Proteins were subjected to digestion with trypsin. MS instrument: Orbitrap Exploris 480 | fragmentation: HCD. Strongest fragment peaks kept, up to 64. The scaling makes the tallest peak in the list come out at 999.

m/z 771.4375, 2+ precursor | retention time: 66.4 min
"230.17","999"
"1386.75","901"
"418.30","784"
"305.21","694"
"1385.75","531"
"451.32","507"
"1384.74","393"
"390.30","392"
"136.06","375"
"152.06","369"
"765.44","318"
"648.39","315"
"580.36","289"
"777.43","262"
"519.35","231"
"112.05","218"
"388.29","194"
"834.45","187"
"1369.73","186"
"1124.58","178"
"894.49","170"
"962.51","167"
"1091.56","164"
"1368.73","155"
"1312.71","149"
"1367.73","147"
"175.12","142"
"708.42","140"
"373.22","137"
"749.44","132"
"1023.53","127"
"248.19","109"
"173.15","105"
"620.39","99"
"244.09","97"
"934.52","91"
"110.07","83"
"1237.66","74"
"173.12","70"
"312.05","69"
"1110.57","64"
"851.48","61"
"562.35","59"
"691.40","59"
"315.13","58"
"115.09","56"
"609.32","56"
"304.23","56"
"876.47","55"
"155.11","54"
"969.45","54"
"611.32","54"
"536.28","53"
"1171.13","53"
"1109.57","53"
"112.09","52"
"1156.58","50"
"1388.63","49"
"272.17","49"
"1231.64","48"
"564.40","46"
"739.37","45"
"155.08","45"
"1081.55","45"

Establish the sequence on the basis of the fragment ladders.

The 2+ precursor ion, m/z 771.4375, has neutral mass 1540.860 Da.

y ions, from the C-terminus, starting at water plus a proton (19.018):
y1 451.32: +432.30 = K(+304.21)
y2 580.36: +129.04 = E
y3 708.42: +128.06 = Q
y4 765.44: +57.02 = G
y5 894.49: +129.05 = E
y6 1023.53: +129.04 = E
y7 1124.58: +101.05 = T
The gap from the last y ion to the whole peptide (MH+) is 417.29, which corresponds to L/I with the terminal +304.21

Reading from the N-terminal end, the b series starts at a proton (1.007):
b1 418.30: +417.29 = L/I with the terminal +304.21
b2 519.35: +101.05 = T
b3 648.39: +129.04 = E
b4 777.43: +129.04 = E
b5 834.45: +57.02 = G
b6 962.51: +128.06 = Q
b7 1091.56: +129.05 = E
Mass difference, last b ion to MH+ minus H2O: 432.30 = K(+304.21)

The peptide in the match is (tmtpro)-LTEEGQEK(tmtpro), at 1540.859 Da by calculation. Caveat: nothing in these steps tells L from I.

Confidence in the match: 99%
Peak assignments: 451.32 is y1 | 580.36 is y2 | 708.42 is y3 | 765.44 is y4 | 894.49 is y5 | 1023.53 is y6 | 1124.58 is y7 | 418.30 is b1 | 519.35 is b2 | 648.39 is b3 | 777.43 is b4 | 834.45 is b5 | 962.51 is b6 | 1091.56 is b7 | 562.35 is y2-H2O | 691.40 is y3-NH3 | 876.47 is y5-H2O | 390.30 is a1 | 620.39 is a3 | 749.44 is a4 | 934.52 is a6 | 315.13 is internal-EGQ | 305.21 is intact tag